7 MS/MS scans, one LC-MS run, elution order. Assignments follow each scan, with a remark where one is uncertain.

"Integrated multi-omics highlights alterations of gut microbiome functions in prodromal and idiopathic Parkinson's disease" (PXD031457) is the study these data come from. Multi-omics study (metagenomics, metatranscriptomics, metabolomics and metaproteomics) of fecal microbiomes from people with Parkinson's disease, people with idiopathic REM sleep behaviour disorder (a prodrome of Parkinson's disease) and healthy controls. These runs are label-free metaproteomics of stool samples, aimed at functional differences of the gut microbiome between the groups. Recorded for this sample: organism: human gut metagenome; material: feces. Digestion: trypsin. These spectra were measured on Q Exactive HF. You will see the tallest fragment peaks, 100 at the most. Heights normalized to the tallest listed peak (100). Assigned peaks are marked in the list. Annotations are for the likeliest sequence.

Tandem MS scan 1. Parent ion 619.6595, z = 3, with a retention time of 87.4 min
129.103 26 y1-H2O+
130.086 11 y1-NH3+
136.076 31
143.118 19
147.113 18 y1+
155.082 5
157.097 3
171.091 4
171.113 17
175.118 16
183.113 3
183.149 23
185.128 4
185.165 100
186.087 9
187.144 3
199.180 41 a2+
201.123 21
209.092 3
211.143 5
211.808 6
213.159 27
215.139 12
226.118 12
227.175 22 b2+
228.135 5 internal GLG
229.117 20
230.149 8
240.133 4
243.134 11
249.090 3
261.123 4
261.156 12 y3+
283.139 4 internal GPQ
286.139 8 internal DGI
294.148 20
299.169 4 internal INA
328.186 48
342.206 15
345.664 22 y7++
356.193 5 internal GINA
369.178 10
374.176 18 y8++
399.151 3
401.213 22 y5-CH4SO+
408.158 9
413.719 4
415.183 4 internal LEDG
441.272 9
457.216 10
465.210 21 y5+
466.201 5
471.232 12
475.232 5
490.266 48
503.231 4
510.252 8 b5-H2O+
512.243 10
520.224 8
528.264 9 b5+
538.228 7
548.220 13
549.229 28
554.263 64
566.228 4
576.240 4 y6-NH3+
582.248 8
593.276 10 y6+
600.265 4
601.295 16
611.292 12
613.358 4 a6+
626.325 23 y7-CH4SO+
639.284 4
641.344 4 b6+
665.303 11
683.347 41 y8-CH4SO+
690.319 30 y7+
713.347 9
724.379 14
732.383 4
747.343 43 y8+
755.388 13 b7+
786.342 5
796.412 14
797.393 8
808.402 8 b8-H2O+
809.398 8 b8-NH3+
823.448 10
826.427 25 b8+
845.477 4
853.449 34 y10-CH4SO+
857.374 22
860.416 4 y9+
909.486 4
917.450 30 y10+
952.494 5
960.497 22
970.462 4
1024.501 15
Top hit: LLEDGINAIGLGPQGM(+15.99)GGK as its M+1 isotope [0.99]
Calculated monoisotopic mass: 1854.9509 Da
Bond coverage: 13 of 18
Measured neutral mass: 1855.957 Da (M+1 peak)
Order not shown by the fragments: E3-G5, G15-M16

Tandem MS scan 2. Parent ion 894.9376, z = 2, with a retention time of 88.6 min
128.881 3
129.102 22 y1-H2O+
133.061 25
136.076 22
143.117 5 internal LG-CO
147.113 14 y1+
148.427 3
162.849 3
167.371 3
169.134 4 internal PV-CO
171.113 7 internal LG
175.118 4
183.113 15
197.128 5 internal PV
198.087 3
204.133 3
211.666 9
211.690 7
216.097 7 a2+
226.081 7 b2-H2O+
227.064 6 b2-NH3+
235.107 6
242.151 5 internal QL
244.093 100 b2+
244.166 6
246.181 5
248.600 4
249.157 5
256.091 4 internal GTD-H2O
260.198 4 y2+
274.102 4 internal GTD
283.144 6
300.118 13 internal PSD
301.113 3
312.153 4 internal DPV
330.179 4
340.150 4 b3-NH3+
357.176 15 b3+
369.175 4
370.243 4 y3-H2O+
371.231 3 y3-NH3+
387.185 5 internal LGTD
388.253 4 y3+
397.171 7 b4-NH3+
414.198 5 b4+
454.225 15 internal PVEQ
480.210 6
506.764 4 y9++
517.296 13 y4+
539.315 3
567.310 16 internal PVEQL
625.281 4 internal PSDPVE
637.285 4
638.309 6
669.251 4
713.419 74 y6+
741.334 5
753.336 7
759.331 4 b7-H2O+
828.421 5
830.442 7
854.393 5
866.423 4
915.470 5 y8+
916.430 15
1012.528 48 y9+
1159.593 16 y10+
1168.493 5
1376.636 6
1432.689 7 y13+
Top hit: N(+0.98)QLGTDFPSDPVEQLK [0.75]; NQ(+0.98)LGTDFPSDPVEQLK [0.25]
Positional isomers that this scan does not fully resolve.
Measured neutral mass: 1787.861 Da

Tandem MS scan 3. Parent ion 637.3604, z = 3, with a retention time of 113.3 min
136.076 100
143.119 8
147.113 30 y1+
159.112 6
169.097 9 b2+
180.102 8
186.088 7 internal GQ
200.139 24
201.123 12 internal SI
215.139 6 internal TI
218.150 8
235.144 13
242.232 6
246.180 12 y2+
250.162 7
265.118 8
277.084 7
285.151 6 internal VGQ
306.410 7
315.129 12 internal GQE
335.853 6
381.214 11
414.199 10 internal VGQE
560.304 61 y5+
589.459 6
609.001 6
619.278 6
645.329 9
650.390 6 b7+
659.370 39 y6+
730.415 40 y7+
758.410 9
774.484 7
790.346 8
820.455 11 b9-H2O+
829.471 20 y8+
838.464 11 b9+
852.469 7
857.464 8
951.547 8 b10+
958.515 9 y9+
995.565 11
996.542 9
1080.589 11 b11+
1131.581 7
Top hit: APLPGTITSIEVAVGQEVK as its M+1 isotope [0.99]
Calculated monoisotopic mass: 1908.0568 Da
Bond coverage: 10 of 18
Measured neutral mass: 1909.059 Da (M+1 peak)
Order not shown by the fragments: A1-P2, L3-I7, T8-S9, G15-E17

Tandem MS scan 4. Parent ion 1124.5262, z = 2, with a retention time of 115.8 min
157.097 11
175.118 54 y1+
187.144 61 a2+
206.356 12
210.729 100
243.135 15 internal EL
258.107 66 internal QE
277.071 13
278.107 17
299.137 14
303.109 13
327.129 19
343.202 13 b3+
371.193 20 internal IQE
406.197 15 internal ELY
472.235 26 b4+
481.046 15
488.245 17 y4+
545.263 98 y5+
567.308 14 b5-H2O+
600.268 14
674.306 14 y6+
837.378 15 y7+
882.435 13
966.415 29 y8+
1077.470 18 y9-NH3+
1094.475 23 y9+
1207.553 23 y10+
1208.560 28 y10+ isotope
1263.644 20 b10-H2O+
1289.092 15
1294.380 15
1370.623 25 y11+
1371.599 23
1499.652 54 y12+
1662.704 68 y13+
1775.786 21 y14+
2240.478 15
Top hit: TIQELYEYLQEYEGPTDR as its M+1 isotope [0.99]
Calculated monoisotopic mass: 2246.0379 Da
Bond coverage: 13 of 17
Measured neutral mass: 2247.038 Da (M+1 peak)
Order not shown by the fragments: T1-Q3, P15-D17

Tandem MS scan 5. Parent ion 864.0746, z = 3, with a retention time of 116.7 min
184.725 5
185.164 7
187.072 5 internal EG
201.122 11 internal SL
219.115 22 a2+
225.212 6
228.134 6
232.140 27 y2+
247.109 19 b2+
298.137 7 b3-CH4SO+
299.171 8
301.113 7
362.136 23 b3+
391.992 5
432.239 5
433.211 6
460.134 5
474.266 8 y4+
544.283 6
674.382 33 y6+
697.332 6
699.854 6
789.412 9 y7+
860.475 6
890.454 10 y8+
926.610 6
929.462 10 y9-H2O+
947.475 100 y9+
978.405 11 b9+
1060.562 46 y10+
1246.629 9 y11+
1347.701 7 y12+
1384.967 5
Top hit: M(+15.99)VDVSDDSLYTTWIGTDSLLEGR as its M+1 isotope [0.99]
Calculated monoisotopic mass: 2588.1952 Da
Bond coverage: 12 of 22
Measured neutral mass: 2589.202 Da (M+1 peak)
Order not shown by the fragments: M1-V2, V4-L9, Y10-T11, S18-L19, L20-E21, G22-R23

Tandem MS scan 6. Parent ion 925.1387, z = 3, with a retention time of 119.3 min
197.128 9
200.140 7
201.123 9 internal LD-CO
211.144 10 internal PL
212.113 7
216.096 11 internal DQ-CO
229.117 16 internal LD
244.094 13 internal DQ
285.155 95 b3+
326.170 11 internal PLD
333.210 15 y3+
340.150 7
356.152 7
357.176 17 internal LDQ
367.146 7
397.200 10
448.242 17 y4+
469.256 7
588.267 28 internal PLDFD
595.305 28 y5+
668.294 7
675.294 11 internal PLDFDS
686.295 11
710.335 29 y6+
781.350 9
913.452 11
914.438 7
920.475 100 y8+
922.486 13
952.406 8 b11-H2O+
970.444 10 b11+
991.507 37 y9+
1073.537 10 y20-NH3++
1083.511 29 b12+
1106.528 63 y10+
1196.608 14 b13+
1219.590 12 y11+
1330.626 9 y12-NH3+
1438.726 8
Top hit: GVQIGGPSGGC(+57.02)LILDQLDAPLDFDSVK as its M+2 isotope [0.90]
Calculated monoisotopic mass: 2770.3847 Da
Bond coverage: 12 of 26
Measured neutral mass: 2772.394 Da (M+2 peak)
Order not shown by the fragments: G1-Q3, I4-C11, L14-Q16, P20-L21, S25-K27

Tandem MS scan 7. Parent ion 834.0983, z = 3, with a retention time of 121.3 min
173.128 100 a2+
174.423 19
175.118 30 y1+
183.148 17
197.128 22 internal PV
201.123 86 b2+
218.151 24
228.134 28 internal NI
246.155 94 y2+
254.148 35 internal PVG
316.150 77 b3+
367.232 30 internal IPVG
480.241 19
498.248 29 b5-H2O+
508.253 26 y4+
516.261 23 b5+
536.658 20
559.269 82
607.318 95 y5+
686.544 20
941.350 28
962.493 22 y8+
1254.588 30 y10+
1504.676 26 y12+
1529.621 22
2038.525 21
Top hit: TVDLSIPVGLSYEYQNIVFDAR as its M+1 isotope [0.90]
Calculated monoisotopic mass: 2498.2693 Da
Bond coverage: 10 of 21
Measured neutral mass: 2499.273 Da (M+1 peak)
Order not shown by the fragments: T1-V2, L4-S5, I6-L10, S11-Y12, E13-Y14, Q15-I17, F19-D20